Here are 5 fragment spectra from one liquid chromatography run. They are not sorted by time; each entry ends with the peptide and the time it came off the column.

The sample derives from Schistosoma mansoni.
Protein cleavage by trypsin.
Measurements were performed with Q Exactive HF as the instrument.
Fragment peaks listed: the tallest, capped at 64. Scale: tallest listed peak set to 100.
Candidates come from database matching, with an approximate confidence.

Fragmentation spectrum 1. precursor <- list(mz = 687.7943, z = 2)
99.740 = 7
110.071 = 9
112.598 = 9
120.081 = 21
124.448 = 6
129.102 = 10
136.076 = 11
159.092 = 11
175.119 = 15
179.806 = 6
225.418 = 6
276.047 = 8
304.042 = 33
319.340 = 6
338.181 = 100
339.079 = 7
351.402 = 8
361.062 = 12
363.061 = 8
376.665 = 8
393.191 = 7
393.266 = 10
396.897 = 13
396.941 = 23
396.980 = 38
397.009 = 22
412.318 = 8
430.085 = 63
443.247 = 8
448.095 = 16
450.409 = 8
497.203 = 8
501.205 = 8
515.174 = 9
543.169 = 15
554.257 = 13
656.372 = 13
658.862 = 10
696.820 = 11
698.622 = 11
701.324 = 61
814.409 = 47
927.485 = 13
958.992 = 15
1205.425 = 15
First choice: C[+39.9949]C[+57.0215]GSLLFTDYR
Certainty: 90%
Not ruled out: none found
Interpreted peaks: 175.12 = y1, 338.18 = y2, 554.26 = y4, 701.32 = y5, 814.41 = y6, 927.49 = y7, 304.04 = b2, 361.06 = b3, 448.10 = b4, 430.09 = b4-H2O, 543.17 = b5-H2O, 276.05 = a2, 120.08 = imm(F), 136.08 = imm(Y)
RT: 74.8 min

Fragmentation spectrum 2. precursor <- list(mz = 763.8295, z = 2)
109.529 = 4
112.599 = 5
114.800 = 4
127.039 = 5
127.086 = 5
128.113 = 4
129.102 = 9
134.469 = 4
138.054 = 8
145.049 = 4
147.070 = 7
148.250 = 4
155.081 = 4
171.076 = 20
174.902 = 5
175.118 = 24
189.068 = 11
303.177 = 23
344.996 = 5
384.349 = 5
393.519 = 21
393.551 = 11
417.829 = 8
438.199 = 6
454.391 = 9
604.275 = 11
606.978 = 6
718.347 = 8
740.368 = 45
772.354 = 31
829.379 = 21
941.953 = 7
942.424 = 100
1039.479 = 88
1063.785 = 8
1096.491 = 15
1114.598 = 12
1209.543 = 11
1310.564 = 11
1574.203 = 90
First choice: MGEP[+15.9949]GPP[+15.9949]GPAGEDGAR
Certainty: 90%
Not ruled out: none found
Interpreted peaks: 175.12 = y1, 303.18 = y3, 604.28 = y6, 772.35 = y8, 829.38 = y9, 942.42 = y10, 1039.48 = y11, 1096.49 = y12, 1209.54 = y13, 189.07 = b2, 127.09 = internal GP-CO, 155.08 = internal GP, 171.08 = internal P[+15.9949]G, 438.20 = internal P[+15.9949]GPP[+15.9949]G
RT: 26.1 min

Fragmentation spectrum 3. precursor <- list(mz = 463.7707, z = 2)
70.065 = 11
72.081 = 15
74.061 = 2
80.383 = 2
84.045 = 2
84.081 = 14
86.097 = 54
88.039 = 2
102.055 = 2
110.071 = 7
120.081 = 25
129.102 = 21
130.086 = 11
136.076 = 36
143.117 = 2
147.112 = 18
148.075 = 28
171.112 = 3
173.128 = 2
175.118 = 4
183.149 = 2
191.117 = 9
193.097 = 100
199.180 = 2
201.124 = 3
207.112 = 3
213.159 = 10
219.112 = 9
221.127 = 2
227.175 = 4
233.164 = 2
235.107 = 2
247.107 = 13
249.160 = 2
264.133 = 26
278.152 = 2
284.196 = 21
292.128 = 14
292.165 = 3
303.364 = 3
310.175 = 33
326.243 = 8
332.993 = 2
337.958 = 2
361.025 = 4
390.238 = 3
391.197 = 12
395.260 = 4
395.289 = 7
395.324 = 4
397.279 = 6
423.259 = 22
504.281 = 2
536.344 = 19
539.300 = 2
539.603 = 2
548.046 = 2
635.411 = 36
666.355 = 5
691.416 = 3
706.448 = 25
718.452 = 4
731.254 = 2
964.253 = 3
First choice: [+57.0215]-YAVLLYK
Certainty: 85%
Not ruled out: none found
Interpreted peaks: 147.11 = y1, 310.18 = y2, 423.26 = y3, 536.34 = y4, 635.41 = y5, 706.45 = y6, 292.13 = b2, 391.20 = b3, 504.28 = b4, 129.10 = y1-H2O, 130.09 = y1-NH3, 292.17 = y2-H2O, 193.10 = a1, 264.13 = a2, 143.12 = internal AV-CO, 171.11 = internal AV, 199.18 = internal LL-CO, 213.16 = internal VL, 227.18 = internal LL, 284.20 = internal AVL, 326.24 = internal VLL, 390.24 = internal LLY, 397.28 = internal AVLL, 72.08 = imm(V), 84.08 = imm(K-NH3), 86.10 = imm(L/I), 136.08 = imm(Y)
RT: 49.6 min

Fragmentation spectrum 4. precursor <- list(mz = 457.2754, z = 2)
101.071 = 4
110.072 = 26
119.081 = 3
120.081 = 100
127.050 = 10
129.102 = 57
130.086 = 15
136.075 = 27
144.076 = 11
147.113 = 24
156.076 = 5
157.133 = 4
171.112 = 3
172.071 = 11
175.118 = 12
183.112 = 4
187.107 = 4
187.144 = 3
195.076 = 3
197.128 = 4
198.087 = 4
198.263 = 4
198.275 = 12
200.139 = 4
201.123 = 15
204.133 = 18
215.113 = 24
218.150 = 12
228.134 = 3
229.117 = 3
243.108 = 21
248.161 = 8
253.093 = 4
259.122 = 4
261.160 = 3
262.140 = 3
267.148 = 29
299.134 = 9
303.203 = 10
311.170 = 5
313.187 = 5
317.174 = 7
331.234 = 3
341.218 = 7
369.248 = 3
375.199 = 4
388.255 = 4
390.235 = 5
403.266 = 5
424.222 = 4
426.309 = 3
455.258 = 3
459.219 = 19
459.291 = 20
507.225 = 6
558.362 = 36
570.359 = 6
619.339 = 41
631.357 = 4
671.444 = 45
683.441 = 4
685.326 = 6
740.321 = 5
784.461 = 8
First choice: [+57.0215]-NAIVAGIAK
Certainty: 90%
Not ruled out: none found
Interpreted peaks: 147.11 = y1, 218.15 = y2, 331.23 = y3, 388.26 = y4, 459.29 = y5, 558.36 = y6, 671.44 = y7, 172.07 = b1, 243.11 = b2, 455.26 = b4, 129.10 = y1-H2O, 130.09 = y1-NH3, 200.14 = y2-H2O, 201.12 = y2-NH3, 144.08 = a1, 215.11 = a2, 228.13 = internal VAG, 313.19 = internal AGIA, 341.22 = internal IVAG
RT: 38.3 min

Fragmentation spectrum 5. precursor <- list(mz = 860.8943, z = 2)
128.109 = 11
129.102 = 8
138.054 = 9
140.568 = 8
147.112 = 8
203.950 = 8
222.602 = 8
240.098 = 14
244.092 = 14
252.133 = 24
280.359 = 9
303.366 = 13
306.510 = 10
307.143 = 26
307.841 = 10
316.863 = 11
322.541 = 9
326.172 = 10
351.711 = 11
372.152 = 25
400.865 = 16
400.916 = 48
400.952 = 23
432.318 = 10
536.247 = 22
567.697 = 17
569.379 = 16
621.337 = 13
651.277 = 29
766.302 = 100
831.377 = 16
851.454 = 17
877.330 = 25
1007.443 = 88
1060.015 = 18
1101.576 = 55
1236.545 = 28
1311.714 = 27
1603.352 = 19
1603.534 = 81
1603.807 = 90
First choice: GGEQITQLQN[+0.9840]DTQC[+57.0215]K
Certainty: 99%
Not ruled out: none found
Interpreted peaks: 147.11 = y1, 307.14 = y2, 536.25 = y4, 651.28 = y5, 766.30 = y6, 1007.44 = y8, 1236.55 = y10, 244.09 = b3, 372.15 = b4, 129.10 = y1-H2O, 877.33 = y7-NH3
RT: 34.8 min